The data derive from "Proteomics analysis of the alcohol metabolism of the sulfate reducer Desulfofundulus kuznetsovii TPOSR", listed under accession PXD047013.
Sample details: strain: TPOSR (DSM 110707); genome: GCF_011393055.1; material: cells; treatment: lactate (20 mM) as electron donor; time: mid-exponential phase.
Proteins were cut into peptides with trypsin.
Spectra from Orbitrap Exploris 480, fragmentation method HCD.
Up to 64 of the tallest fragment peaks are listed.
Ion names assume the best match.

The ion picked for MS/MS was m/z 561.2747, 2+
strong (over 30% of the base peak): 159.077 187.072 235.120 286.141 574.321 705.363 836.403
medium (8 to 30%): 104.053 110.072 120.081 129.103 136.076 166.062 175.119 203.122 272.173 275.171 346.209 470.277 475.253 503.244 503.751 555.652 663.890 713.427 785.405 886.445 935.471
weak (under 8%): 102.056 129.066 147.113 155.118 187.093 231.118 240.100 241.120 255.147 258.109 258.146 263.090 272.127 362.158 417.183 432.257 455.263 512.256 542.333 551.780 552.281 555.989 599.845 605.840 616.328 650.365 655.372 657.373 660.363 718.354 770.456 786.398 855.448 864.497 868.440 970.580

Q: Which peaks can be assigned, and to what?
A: 147.113 (y1) | 275.171 (y3) | 346.209 (y4) | 475.253 (y5) | 574.321 (y6) | 705.363 (y7) | 836.403 (y8) | 935.471 (y9) | 187.072 (b2) | 286.141 (b3) | 417.183 (b4) | 129.103 (y1-18) | 159.077 (a2) | 258.146 (a3) | 129.066 (internal AG) | 203.122 (internal VM-28) | 231.118 (internal VM) | 240.100 (internal EAG-18) | 258.109 (internal EAG) | 263.090 (internal MM) | 362.158 (internal VMM) | 102.056 (imm E) | 104.053 (imm M)

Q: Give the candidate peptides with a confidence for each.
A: {"DAVMMVEAGAK": 0.99}

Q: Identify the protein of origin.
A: Polyribonucleotide nucleotidyltransferase (pnp, A0A6N7ISG5, Desulfofundulus thermobenzoicus), residues 186 to 196 (other genes whose proteins hold it: 1).

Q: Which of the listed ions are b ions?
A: b2, b3 and b4.